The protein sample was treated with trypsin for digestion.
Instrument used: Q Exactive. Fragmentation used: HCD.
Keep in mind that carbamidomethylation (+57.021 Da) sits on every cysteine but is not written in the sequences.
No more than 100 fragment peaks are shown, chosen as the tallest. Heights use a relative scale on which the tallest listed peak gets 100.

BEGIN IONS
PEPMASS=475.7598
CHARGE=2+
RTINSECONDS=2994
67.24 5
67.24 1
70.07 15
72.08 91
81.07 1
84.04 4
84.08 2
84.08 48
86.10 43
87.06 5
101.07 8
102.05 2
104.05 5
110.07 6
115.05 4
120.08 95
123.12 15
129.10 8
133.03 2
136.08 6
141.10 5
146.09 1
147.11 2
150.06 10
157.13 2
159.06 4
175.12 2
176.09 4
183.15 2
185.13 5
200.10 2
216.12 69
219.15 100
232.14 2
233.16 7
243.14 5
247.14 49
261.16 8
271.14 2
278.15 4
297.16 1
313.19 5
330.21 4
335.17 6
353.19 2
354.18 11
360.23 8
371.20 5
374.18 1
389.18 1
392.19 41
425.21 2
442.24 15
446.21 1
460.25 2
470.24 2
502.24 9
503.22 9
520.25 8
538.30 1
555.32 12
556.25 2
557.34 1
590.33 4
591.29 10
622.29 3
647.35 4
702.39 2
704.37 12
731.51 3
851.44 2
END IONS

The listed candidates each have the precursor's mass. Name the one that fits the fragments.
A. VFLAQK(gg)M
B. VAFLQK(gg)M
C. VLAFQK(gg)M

The answer is A.

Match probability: 99%
Annotation:
ion	m/z
y1	150.06
y2	392.19
y3	520.25
y4	591.29
y5	704.37
y6	851.44
b2	247.14
b3	360.23
y2-18	374.18
y3-18	502.24
y3-17	503.22
a2	219.15
int(LA-28)	157.13
int(LA)	185.13
int(AQ)	200.10
int(FL-28)	233.16
int(FL)	261.16
int(LAQ)	313.19
int(QK(gg))	371.20
int(AQK(gg))	442.24
int(FLAQ)	460.25
int(LAQK(gg))	555.32
V immonium	72.08
Q-17 immonium	84.04
L/I immonium	86.10
Q immonium	101.07
M immonium	104.05
F immonium	120.08